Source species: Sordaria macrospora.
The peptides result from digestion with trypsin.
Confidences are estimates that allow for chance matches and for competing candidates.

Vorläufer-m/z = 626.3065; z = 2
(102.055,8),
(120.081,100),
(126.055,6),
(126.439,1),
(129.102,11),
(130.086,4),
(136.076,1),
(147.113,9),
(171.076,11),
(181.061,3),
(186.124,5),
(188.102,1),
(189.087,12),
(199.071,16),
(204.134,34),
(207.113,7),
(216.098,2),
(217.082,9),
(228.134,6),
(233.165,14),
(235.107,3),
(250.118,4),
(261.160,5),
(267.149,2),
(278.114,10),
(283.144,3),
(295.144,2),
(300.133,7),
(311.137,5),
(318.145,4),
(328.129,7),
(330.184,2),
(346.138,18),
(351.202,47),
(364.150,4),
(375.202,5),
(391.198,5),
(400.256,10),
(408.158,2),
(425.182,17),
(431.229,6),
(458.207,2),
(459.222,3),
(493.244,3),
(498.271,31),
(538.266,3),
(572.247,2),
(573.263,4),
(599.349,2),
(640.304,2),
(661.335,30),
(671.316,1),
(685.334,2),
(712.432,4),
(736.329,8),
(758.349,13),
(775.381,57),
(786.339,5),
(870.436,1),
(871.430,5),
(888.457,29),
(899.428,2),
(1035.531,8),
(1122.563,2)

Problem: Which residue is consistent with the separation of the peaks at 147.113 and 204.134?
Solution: Delta = 57.021; match: glycine (G) (residue mass 57.021).

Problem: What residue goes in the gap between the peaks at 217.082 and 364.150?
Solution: The gap comes to 147.068. The residue that fits is phenylalanine (F), residue mass 147.068.

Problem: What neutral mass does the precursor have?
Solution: By the relation M = (m/z − 1.00728) × 2, M is 1250.598 Da.

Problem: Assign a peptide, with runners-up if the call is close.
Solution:
- ESFLNYFFGK - confident, 99%

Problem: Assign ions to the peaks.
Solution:
ion	m/z
a1	102.055
immonium F	120.081
y1-H2O	129.102
y1-NH3	130.086
immonium Y	136.076
y1	147.113
y2-H2O	186.124
a2	189.087
b2-H2O	199.071
y2	204.134
internal-SF-CO	207.113
b2	217.082
internal-LN	228.134
internal-FL-CO	233.165
internal-SF	235.107
internal-NY-CO	250.118
internal-FL	261.160
internal-FF-CO	267.149
internal-NY	278.114
internal-YF-CO	283.144
internal-FF	295.144
internal-YF	311.137
b3-H2O	346.138
y3	351.202
b3	364.150
internal-FLN	375.202
internal-LNY	391.198
internal-NYF	425.182
internal-YFF	458.207
b4-H2O	459.222
y4	498.271
internal-FLNY	538.266
internal-NYFF	572.247
b5-H2O	573.263
y5	661.335
b6-H2O	736.329
y6-NH3	758.349
y6	775.381
y7-NH3	871.430
y7	888.457
y8	1035.531
y9	1122.563